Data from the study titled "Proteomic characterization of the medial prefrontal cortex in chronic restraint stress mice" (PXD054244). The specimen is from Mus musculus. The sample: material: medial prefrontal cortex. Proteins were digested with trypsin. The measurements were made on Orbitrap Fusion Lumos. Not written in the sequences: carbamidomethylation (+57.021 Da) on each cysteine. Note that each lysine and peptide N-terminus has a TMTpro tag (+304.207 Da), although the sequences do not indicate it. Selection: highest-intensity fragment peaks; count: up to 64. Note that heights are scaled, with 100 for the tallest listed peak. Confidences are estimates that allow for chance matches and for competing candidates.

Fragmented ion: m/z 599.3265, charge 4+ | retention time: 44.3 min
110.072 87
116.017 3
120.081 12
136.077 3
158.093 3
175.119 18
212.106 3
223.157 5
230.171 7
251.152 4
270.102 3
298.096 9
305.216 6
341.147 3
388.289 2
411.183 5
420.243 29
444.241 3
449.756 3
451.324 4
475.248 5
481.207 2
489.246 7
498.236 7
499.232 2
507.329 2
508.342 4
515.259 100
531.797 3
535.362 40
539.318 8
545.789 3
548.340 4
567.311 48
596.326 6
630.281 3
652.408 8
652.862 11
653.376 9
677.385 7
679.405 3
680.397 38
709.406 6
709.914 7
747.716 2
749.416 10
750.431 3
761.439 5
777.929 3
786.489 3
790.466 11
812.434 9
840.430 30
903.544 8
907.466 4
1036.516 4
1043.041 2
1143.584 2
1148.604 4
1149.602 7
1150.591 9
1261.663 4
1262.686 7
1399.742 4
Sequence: DFICHLLEKDPNER
Confidence: 99%
Could also be: none close
Mods: only the fixed ones
Formula: C93[13C]14H170N24[15N]4O31S
Explained intensity: 74%
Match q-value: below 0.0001
Species: Mus musculus
Stretches of unproven order: P11-E13
Matched peaks:
y1: 175.119
y4: 515.259
y5: 630.281
y6++: 531.797
y7++: 596.326
y8++: 652.862
y9++: 709.406
y10++: 777.929
b1: 420.243
b2: 567.311
b3: 680.397
b4: 840.430
b5++: 489.246
b6++: 545.789
y1-NH3: 158.093
y4-NH3: 498.236
a2: 539.318
a3: 652.408
a4: 812.434
int. HL-CO: 223.157
int. HL: 251.152
int. CH-CO: 270.102
int. CH: 298.096
int. PNE: 341.147
int. ICH: 411.183
int. KD: 548.340
int. EKD: 677.385
int. LEKD: 790.466
imm(H): 110.072
imm(F): 120.081
tag ion: 305.216
y9++ 13C: 709.914